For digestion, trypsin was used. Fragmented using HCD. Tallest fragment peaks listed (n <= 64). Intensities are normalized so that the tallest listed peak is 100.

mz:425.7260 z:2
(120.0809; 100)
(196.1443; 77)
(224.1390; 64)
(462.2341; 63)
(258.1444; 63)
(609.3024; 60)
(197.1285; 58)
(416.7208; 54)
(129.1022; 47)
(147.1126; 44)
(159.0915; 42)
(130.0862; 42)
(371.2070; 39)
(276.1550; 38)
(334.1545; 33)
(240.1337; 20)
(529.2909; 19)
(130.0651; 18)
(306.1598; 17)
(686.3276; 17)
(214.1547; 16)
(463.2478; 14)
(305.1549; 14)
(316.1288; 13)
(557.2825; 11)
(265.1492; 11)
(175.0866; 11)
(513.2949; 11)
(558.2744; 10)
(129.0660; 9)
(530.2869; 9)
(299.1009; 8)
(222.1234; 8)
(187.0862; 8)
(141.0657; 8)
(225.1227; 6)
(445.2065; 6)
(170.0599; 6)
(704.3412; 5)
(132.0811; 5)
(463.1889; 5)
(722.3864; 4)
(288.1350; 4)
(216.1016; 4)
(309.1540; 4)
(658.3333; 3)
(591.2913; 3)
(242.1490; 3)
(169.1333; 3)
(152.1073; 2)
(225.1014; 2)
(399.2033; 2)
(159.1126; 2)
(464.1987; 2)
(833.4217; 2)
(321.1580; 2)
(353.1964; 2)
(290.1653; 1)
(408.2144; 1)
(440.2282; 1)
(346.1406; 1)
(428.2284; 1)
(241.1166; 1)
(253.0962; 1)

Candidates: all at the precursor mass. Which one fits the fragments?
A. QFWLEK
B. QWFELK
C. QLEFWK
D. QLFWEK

Best fit: D
Ion types: b and y; matched: 4 for A, 3 for B, 6 for C and 8 for D.

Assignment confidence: secure, 99%
Fragment assignments: 120.0809 [imm. F]; 129.1022 [y(1)-H2O]; 130.0862 [y(1)-NH3]; 147.1126 [y(1)]; 159.0915 [imm. W]; 214.1547 [a(2)]; 224.1390 [b(2)-H2O]; 225.1227 [b(2)-NH3]; 242.1490 [b(2)]; 258.1444 [y(2)-H2O]; 276.1550 [y(2)]; 288.1350 [int(WE-CO)]; 305.1549 [y(4) 2+]; 306.1598 [int(FW-CO)]; 316.1288 [int(WE)]; 334.1545 [int(FW)]; 371.2070 [b(3)-H2O]; 416.7208 [precursor-H2O 2+]; 445.2065 [y(3)-NH3]; 462.2341 [y(3)]; 557.2825 [b(4)-H2O]; 558.2744 [b(4)-NH3]; 591.2913 [y(4)-H2O]; 609.3024 [y(4)]; 686.3276 [b(5)-H2O]; 704.3412 [b(5)]; 722.3864 [y(5)]